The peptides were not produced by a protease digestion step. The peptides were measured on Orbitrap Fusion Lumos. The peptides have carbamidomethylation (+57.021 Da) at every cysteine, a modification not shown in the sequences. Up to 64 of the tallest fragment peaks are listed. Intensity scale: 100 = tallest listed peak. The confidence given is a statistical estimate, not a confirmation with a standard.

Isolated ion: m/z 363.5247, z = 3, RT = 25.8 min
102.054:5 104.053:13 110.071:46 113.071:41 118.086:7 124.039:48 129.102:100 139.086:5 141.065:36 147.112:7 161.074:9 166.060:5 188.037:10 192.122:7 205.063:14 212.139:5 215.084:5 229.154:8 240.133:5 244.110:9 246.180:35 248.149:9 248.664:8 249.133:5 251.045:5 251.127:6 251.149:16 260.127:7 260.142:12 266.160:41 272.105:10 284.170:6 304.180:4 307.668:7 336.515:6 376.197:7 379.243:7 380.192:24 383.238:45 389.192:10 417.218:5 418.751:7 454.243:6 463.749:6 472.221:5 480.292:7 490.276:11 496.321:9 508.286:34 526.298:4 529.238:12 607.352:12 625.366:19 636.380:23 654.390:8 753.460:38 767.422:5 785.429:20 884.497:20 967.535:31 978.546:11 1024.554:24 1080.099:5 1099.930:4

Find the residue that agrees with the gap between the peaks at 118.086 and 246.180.
A difference of 128.094 is observed; it matches lysine (K), residue mass 128.095.

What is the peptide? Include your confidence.
- GM(ox)MKELHKV, probability 99%

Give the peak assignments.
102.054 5 Imm-E
104.053 13 Imm-M
110.071 46 Imm-H
113.071 41 ?
118.086 7 y1
124.039 48 ?
129.102 100 ?
139.086 5 ?
141.065 36 b2-CH4SO
147.112 7 ?
161.074 9 ?
166.060 5 ?
188.037 10 ?
192.122 7 y3++
205.063 14 b2
212.139 5 ?
215.084 5 ?
229.154 8 y2-NH3
240.133 5 ?
244.110 9 ?
246.180 35 y2
248.149 9 ?
248.664 8 y4++
249.133 5 ?
251.045 5 ?
251.127 6 ?
251.149 16 ?
260.127 7 ?
260.142 12 ?
266.160 41 ?
272.105 10 b3-CH4SO
284.170 6 ?
304.180 4 y5-H2O++
307.668 7 ?
336.515 6 ?
376.197 7 ?
379.243 7 int(LHK)
380.192 24 int(ELH)
383.238 45 y3
389.192 10 ?
417.218 5 ?
418.751 7 ?
454.243 6 ?
463.749 6 ?
472.221 5 ?
480.292 7 ?
490.276 11 ?
496.321 9 y4
508.286 34 int(KELH)
526.298 4 ?
529.238 12 b5-CH4SO
607.352 12 y5-H2O
625.366 19 y5
636.380 23 ?
654.390 8 ?
753.460 38 y6
767.422 5 ?
785.429 20 ?
884.497 20 y7
967.535 31 y8-CH4SO
978.546 11 ?
1024.554 24 ?
1080.099 5 ?
1099.930 4 ?

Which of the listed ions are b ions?
b2.

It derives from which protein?
Probable E3 ubiquitin-protein ligase HERC6 (HERC6, Q8IVU3, Homo sapiens), residues 564 to 572.

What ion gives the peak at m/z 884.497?
The signal at m/z 884.497 is annotated y7: the last 7 residues (MKELHKV), charge 1+.